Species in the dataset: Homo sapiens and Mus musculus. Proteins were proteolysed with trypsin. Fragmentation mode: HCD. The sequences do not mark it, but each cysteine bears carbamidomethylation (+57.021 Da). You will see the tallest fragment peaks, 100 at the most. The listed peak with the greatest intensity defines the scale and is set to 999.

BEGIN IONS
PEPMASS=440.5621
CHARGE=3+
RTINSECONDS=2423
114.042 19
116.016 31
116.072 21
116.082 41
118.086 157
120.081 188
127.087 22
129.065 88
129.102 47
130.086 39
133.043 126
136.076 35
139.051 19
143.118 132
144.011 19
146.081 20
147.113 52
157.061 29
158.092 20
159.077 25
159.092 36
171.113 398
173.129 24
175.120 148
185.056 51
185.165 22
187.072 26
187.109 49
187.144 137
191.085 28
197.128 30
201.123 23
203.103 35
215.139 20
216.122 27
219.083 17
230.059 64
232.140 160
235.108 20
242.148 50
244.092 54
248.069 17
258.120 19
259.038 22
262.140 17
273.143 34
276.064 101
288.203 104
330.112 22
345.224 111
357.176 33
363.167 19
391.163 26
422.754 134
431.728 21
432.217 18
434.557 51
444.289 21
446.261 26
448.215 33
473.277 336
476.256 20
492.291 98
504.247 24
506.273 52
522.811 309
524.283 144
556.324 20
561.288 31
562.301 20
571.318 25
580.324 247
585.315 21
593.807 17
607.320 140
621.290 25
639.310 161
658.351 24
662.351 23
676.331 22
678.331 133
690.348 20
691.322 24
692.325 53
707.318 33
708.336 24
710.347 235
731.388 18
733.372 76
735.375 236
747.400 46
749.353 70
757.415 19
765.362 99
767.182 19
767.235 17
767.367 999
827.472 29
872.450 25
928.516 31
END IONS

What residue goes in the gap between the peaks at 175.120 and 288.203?
The gap comes to 113.083. The residue that fits is leucine or isoleucine (L/I), residue mass 113.084.

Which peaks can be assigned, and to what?
175.120 → y1 +R
288.203 → y2 +I
422.754 → y7^2+
473.277 → y8^2+ +T
522.811 → y9^2+ +V
580.324 → y10^2+ +D
276.064 → b2 +CD
158.092 → y1-17
556.324 → y4-17
827.472 → y7-17
928.516 → y8-17
571.318 → y10-18^2+
133.043 → a1
248.069 → a2
434.557 → prec-18^3+

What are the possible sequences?
1. CDVTSALREIR (high)

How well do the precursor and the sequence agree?
The calculated m/z equals 440.5627; accordingly, the error equals -1.4 ppm.